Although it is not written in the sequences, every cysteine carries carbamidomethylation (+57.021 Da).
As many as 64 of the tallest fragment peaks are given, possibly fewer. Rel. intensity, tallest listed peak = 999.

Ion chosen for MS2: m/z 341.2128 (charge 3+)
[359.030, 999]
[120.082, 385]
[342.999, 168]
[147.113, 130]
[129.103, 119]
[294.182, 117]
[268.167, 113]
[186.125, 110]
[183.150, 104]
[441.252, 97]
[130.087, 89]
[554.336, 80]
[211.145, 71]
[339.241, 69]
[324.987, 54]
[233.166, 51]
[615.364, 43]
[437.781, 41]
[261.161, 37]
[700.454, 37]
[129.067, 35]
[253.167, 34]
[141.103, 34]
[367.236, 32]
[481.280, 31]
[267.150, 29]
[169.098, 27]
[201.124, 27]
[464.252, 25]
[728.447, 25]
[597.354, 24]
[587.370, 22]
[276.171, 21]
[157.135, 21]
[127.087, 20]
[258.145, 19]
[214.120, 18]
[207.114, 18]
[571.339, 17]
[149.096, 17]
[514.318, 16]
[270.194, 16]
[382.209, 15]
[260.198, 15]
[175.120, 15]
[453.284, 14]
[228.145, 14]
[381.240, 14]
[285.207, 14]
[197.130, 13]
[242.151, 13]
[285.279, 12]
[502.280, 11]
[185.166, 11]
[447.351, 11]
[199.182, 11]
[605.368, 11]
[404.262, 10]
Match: FLRPFTLK, 98%
Mods: none | Molecular formula: C51H80N12O10 | Monoisotopic mass: 1020.6120 Da | Intensity explained: 28% | Cleavages seen: 6 of 7 | Neutral mass: 1020.617 Da | Residues the ladder does not order: F5-T6
Peaks accounted for:
imm. F	120.082
y1-H2O	129.103
y1-NH3	130.087
y1	147.113
a2	233.166
y2	260.198
b2	261.161
y5-H2O^2	294.182
y6^2	381.240
y7^2	437.781
RPFT internal	502.280
b4	514.318
y5	605.368

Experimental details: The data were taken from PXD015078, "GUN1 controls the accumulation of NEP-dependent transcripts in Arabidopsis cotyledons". The sample originates from Arabidopsis thaliana. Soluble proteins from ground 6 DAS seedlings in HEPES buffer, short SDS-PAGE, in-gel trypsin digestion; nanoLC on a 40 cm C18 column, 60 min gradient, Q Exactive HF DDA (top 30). The sample: strain: Col-0; genotype: wild type; material: seedlings (cotyledons); treatment: none (no lincomycin); time: 6 days after sowing; extract: soluble protein fraction. Protease: trypsin.